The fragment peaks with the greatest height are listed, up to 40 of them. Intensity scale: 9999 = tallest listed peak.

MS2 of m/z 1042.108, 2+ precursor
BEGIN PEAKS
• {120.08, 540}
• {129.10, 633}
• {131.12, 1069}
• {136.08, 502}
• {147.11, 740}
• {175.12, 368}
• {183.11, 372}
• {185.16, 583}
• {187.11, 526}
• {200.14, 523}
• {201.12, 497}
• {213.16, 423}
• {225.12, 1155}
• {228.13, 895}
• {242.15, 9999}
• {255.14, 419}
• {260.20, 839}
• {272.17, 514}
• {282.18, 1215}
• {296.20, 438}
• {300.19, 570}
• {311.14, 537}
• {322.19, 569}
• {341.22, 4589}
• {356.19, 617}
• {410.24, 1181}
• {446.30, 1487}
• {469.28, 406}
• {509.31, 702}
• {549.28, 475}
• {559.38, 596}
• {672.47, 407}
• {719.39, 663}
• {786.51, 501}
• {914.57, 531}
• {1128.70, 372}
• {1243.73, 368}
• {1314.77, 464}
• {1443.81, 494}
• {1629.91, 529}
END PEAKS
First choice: IQVISVEADTIQNLISVLK
Probability correct: 0.99
Elemental formula: C93H163N23O30
Calculated mass: 2082.1936 Da
Explained intensity: 79%
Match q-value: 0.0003
Protein: Uncharacterized protein (TDE_1955, Q73LB0)
Position in protein: 140-158
Stretches of unproven order: I1-Q2, S5-V6, T10-I11, S16-V17
Peak annotations: 147.11 is y1, 260.20 is y2, 446.30 is y4, 559.38 is y5, 672.47 is y6, 786.51 is y7, 914.57 is y8, 1128.70 is y10, 1243.73 is y11, 1314.77 is y12, 1443.81 is y13, 1629.91 is y15, 242.15 is b2, 341.22 is b3, 129.10 is y1-H2O, 225.12 is b2-NH3, 183.11 is IS-H2O internal, 185.16 is VI-CO internal, 187.11 is SV internal, 200.14 is QV-CO internal, 201.12 is IS internal, 213.16 is VI internal, 228.13 is QV internal, 282.18 is VIS-H2O internal, 300.19 is VIS internal, 356.19 is IQN internal, 469.28 is IQNL internal

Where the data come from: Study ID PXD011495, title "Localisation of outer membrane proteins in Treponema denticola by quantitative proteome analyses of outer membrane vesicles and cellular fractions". organism=Treponema denticola ATCC 35405. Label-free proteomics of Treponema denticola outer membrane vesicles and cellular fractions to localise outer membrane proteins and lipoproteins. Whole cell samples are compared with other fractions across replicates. Sample conditions: strain: ATCC 35405. The protease here was trypsin. Mass spectrometer Q Exactive, fragmentation HCD.